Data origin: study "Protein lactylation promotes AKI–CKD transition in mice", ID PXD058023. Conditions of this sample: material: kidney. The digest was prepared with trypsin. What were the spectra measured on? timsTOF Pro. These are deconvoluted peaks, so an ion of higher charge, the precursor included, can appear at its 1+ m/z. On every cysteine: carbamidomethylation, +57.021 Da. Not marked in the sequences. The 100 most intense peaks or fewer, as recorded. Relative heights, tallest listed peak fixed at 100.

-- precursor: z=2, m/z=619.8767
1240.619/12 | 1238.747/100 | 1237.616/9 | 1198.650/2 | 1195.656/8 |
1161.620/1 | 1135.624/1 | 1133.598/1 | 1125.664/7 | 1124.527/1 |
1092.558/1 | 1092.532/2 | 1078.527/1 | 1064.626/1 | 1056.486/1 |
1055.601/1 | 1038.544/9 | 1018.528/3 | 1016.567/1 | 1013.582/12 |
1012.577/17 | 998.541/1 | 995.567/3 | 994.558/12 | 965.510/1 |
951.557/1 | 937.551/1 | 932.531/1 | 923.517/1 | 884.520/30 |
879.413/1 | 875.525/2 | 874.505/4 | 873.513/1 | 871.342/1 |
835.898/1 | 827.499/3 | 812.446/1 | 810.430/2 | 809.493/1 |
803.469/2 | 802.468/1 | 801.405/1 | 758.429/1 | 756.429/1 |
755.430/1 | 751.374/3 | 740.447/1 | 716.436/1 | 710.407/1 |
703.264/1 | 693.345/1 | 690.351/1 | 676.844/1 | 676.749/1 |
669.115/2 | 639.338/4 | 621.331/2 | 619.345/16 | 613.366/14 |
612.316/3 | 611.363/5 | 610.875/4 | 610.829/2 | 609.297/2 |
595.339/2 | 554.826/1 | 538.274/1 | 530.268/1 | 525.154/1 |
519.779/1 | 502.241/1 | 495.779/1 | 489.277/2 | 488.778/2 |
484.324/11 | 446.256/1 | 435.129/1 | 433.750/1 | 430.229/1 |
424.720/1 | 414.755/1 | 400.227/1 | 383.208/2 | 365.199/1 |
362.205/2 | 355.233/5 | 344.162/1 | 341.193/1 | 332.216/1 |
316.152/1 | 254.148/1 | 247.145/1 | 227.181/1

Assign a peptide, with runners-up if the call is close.
LLQGK[hydroxyisobutyryl]EPVIR (prob. 90%)

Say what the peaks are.
- y4, 484.324
- y5, 613.366
- y6, 827.499
- y7, 884.520
- y8, 1012.577
- y9, 1125.664
- b3, 355.233
- b6, 755.430
- b8, 951.557
- b9, 1064.626
- y6-H2O, 809.493
- y9-NH3 2+, 554.826
- prec-H2O 2+, 610.875
- prec-NH3 2+, 611.363
- prec, 1238.747
- y8 isotope, 1013.582

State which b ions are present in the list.
b3, b6, b8 and b9.

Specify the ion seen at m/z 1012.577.
m/z 1012.577 is due to y8, that is, the last 8 residues (QGKEPVIR), charge 1+.

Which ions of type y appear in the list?
y4, y5, y6, y7, y8 and y9.

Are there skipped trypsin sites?
No missed sites.